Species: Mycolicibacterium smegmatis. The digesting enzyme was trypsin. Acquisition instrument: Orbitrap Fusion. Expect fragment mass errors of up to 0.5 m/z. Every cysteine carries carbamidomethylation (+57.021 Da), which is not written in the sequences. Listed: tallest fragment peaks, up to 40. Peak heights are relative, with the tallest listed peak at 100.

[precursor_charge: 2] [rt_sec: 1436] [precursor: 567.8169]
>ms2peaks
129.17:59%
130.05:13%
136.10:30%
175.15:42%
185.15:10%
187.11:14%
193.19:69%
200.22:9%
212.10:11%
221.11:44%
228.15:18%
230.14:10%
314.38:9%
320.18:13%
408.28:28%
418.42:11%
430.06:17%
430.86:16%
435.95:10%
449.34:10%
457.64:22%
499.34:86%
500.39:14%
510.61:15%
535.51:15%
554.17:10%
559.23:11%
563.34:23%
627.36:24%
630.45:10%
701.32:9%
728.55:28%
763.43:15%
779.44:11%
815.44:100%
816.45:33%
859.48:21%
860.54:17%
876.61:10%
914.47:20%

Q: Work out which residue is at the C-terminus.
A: R, that is, arginine.

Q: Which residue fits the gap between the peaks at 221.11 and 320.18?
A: The spacing comes out at 99.07. That corresponds to valine (V), residue mass 99.07.

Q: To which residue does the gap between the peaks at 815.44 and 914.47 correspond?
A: Gap of 99.03 observed, consistent with residue mass 99.07 for valine (V).

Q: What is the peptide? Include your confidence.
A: GYVSTKPNIR
Match probability: 0.99

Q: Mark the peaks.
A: 815.44 = y7+, 499.34 = y4+, 193.19 = a2+, 221.11 = b2+, 175.15 = y1+, 816.45 = y7+ isotope, 136.10 = imm(Y), 728.55 = y6+, 408.28 = y7++, 627.36 = y5+, 914.47 = y8+, 500.39 = y4+ isotope, 320.18 = b3+, 314.38 = y5++

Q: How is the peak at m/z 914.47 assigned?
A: m/z 914.47 is labelled y8+, which refers to the last 8 residues (VSTKPNIR), charge 1+.

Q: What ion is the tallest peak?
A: m/z 815.44: y7+, the last 7 residues (STKPNIR), charge 1+.

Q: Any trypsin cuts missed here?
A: The peptide contains none.